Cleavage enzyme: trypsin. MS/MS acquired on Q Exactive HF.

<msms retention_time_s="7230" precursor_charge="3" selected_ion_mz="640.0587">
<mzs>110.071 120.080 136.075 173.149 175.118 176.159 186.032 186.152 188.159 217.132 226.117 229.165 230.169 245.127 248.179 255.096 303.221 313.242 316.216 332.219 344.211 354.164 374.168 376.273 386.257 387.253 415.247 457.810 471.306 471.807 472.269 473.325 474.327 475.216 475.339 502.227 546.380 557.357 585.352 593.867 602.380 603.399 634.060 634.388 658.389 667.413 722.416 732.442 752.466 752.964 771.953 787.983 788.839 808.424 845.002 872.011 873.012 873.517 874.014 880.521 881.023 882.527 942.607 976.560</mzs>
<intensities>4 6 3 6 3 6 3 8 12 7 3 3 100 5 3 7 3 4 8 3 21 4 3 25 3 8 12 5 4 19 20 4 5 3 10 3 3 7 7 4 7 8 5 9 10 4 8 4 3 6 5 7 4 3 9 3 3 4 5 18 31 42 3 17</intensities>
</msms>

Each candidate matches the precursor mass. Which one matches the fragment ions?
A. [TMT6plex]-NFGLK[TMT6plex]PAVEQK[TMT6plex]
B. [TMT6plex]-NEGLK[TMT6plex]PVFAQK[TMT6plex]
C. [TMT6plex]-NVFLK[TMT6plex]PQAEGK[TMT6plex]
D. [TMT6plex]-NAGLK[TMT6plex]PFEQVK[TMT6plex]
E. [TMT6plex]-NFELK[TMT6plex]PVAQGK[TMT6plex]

The answer is D, [TMT6plex]-NAGLK[TMT6plex]PFEQVK[TMT6plex]. The b and y ion matches total 6 for A, 4 for B, 4 for C, 18 for D and 4 for E.

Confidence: 99%
Annotated peaks: imm. F 120.08; tag ion 230.17; a1 316.22; b1 344.21; int. PFE 374.17; y1 376.27; a2 387.25; b2 415.25; b5++ 471.81; b3 472.27; y2 475.34; int. PFEQ 502.23; a4 557.36; b4 585.35; b7++ 593.87; int. K[TMT6plex]PF 602.38; y3 603.40; parent-H2O+++ 634.06; parent-NH3+++ 634.39; b8++ 658.39; y7++ 667.41; b9++ 722.42; y4 732.44; y9++ 752.47; b10++ 771.95; y10++ 787.98; b5 942.61; y6 976.56